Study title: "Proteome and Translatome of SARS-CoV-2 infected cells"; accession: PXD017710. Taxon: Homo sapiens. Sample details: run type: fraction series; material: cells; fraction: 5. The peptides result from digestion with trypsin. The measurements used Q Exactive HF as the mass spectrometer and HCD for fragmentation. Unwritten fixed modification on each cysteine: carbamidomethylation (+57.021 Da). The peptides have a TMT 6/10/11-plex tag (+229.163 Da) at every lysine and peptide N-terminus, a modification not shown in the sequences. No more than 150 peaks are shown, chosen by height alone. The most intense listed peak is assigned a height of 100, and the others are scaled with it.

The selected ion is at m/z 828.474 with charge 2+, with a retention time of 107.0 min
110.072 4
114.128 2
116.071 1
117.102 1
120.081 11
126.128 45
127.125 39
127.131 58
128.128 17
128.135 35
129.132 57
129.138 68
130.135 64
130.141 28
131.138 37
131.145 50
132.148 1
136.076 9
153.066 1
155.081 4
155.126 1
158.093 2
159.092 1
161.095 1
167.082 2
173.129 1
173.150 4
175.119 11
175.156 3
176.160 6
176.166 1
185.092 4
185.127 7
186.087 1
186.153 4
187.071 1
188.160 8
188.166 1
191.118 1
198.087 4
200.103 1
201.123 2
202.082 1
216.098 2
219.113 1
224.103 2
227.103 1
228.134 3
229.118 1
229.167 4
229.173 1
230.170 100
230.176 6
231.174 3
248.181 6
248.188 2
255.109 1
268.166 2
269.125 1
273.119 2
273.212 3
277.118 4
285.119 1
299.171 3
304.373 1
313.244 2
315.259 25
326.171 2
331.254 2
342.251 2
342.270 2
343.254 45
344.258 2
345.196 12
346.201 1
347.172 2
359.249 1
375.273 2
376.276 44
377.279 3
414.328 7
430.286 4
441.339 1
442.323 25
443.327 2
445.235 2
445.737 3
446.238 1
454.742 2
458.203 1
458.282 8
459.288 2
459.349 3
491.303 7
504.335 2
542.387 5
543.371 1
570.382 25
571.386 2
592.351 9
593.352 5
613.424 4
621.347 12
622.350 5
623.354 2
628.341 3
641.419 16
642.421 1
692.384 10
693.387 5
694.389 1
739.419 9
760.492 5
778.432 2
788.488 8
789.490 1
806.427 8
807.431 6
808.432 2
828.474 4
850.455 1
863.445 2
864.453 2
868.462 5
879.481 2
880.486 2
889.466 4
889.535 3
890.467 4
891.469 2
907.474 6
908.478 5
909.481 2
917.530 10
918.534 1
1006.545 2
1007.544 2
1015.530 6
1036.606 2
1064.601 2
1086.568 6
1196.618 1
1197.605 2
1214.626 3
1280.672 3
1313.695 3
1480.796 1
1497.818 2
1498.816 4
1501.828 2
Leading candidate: LVQAFQ[+0.9840]FTDK
Assignment confidence: confident
Alternatives: none
Share of listed intensity explained: 77%; Protein: Peroxiredoxin-1 (PRDX1, Q06830); Position in protein: 159-168; Protein's organism: Homo sapiens; Neutral mass: 1654.933 Da; Order taken from the database: none
Fragment assignments:
y1: 376.276
y2: 491.303
y3: 592.351
y4: 739.419
y5: 868.462
y6: 1015.530
y7: 1086.568
y8: 1214.626
y9: 1313.695
b1: 343.254
b2: 442.323
b3: 570.382
b4: 641.419
b5: 788.488
b6: 917.530
b7: 1064.601
b9: 1280.672
y1-NH3: 359.249
y5-H2O: 850.455
y8-H2O: 1196.618
y8-NH3: 1197.605
a1: 315.259
a2: 414.328
a3: 542.387
a4: 613.424
a5: 760.492
a6: 889.535
a7: 1036.606
precursor²⁺: 828.474
AF-CO internal: 191.118
QA internal: 200.103
AF internal: 219.113
VQ internal: 228.134
FQ[+0.9840] internal: 277.118
VQA internal: 299.171
QAF internal: 347.172
VQAF internal: 446.238
immonium F: 120.081
whole tag: 230.170
reporter ion: 126.128
reporter ion: 127.125
reporter ion: 127.131
reporter ion: 128.128
reporter ion: 128.135
reporter ion: 129.132
reporter ion: 129.138
reporter ion: 130.135
reporter ion: 130.141
reporter ion: 131.138
reporter ion: 131.145
reporter ion+i: 132.148
whole tag+i: 231.174
b1+i: 344.258
y1+i: 377.279
b2+i: 443.327
b3+i: 571.386
y3+i: 593.352
b4+i: 642.421
b5+i: 789.490
b6+i: 918.534